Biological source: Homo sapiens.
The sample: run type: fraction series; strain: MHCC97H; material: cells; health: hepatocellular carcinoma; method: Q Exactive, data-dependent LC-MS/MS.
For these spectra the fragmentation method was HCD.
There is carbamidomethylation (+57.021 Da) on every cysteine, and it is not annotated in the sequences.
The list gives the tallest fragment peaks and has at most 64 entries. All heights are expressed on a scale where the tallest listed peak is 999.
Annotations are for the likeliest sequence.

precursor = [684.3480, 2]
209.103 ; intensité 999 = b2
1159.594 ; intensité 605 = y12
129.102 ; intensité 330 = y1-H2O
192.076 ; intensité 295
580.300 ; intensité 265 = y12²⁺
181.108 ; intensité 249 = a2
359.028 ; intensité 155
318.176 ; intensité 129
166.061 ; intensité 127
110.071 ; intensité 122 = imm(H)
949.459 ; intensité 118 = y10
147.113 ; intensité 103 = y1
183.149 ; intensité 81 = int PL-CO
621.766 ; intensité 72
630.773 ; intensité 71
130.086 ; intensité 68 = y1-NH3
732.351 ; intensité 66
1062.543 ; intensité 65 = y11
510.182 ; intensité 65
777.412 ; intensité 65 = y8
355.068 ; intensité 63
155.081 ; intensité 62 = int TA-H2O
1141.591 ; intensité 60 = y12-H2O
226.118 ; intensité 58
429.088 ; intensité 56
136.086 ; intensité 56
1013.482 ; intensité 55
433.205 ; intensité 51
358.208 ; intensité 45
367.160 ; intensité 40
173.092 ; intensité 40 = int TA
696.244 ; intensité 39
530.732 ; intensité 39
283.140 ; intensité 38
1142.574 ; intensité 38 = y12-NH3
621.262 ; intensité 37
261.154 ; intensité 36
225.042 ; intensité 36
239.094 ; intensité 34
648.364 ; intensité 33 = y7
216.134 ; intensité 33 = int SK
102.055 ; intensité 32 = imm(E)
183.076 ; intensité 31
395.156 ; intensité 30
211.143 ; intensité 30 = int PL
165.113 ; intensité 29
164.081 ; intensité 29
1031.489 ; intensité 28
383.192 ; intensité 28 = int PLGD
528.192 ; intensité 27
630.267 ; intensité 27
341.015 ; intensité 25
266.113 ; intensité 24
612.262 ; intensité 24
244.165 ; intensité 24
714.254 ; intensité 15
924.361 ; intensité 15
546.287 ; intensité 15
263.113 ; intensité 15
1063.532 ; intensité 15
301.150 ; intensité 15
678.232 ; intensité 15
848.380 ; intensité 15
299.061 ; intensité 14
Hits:
1) AHPLGDEGGTASKK: good, 90%
Modified residues: none | Chemical formula: C57H94N18O21 | Theoretical neutral mass: 1366.6841 Da | Precursor mass error: -1.9 ppm | Matched intensity: 62% | Cleavages seen: 6 of 13 | Taxon: Homo sapiens